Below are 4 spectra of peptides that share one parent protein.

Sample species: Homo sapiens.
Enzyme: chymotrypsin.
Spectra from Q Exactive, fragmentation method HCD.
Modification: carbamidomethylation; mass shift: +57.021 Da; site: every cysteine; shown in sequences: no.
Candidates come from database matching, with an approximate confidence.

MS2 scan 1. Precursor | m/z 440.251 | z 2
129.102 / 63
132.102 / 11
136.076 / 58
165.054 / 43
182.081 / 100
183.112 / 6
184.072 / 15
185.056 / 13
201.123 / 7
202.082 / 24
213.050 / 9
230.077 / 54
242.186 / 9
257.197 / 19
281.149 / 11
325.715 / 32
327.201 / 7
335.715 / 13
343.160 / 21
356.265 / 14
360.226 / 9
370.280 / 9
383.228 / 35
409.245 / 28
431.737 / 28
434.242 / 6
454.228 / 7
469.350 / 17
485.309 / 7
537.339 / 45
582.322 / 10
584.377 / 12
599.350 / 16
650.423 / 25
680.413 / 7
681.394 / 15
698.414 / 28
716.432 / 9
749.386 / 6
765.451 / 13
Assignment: NDIKKVY
P(correct): 99%
Annotation: y1 (182.081), immonium Y (136.076), b2 (230.077), y4 (537.339), y6^2 (383.228), y5^2 (325.715), parent-NH3^2 (431.737), y3 (409.245), b6 (698.414), y5 (650.423), a2 (202.082), b3 (343.160), KK internal (257.197), IKKV internal (469.350), b5 (599.350), b6-NH3 (681.394), KKV internal (356.265), y6 (765.451), y2 (281.149), b5-NH3 (582.322), b2-NH3 (213.050), IK internal (242.186), IKK internal (370.280), b6-H2O (680.413), b4-NH3 (454.228), DIKK internal (485.309)

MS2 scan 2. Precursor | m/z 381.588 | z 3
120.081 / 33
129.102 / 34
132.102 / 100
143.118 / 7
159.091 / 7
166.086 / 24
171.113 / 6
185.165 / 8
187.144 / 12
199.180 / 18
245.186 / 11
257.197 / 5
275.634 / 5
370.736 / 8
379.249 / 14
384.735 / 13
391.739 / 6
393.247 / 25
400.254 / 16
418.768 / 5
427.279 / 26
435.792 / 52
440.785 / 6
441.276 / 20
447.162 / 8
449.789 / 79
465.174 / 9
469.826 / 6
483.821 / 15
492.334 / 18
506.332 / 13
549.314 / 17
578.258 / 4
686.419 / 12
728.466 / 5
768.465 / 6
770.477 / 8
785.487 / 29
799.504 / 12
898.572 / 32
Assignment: KKTKEAVLLL
P(correct): 99%
Annotation: y1 (132.102), b8^2 (449.789), b2^2 (129.102), b8 (898.572), b7 (785.487), b7^2 (393.247), b8-NH3^2 (441.276), b9^2 (506.332), b7-NH3^2 (384.735), b6 (686.419), y2 (245.186), b7-NH3 (768.465), b3-NH3^2 (171.113), b8-H2O^2 (440.785), b2 (257.197)

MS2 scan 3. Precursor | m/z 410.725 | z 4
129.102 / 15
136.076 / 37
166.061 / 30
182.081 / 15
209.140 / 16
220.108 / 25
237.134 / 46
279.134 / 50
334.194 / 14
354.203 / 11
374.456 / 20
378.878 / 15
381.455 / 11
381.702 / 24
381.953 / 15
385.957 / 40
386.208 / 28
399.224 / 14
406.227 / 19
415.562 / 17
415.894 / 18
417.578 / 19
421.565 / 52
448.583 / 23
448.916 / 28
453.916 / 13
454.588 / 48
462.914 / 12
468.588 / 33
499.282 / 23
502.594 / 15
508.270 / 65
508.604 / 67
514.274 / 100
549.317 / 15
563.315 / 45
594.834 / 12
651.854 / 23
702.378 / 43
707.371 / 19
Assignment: VHTNLRKNNRQPY
P(correct): 99%
Annotation: y12^3 (514.274), y2 (279.134), b11^3 (454.588), b2 (237.134), y11^2 (702.378), y12^4 (385.957), immonium Y (136.076), y11^3 (468.588), y12^4 isotope (386.208), y10^2 (651.854), a2 (209.140), y1 (182.081), y9^2 (594.834)

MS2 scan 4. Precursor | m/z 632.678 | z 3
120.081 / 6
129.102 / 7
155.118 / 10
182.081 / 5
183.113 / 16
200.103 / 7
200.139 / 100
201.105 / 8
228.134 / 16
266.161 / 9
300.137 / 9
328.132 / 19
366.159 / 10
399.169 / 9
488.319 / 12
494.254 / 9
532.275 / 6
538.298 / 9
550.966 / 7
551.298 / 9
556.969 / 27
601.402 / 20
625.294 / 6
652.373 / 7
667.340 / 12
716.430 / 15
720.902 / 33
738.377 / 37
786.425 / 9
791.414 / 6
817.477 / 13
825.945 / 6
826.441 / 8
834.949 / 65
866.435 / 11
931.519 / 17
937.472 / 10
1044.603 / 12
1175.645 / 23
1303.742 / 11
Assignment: NLPMHKMINTDLSRIL
P(correct): 99%
Annotation: a2 (200.139), y14^2 (834.949), PMHKMI internal (738.377), y12^2 (720.902), y14^3 (556.969), y10 (1175.645), y5 (601.402), y8 (931.519), b2 (228.134), y6 (716.430), y7 (817.477), y9 (1044.603), y4 (488.319), y11 (1303.742), PMH internal (366.159), y13^2 (786.425), PMHK internal (494.254), HK internal (266.161), y14-NH3^2 (826.441), y11^2 (652.373), PMHKM internal (625.294), y14-H2O^2 (825.945)

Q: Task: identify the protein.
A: Large ribosomal subunit protein uL4 (RPL4, P36578).

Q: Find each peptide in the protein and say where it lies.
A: VHTNLRKNNRQPY (40-52), KKTKEAVLLL (162-171), NDIKKVY (178-184), NLPMHKMINTDLSRIL (278-293).

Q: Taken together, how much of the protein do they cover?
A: Covered: 46 of 427 residues = 11%.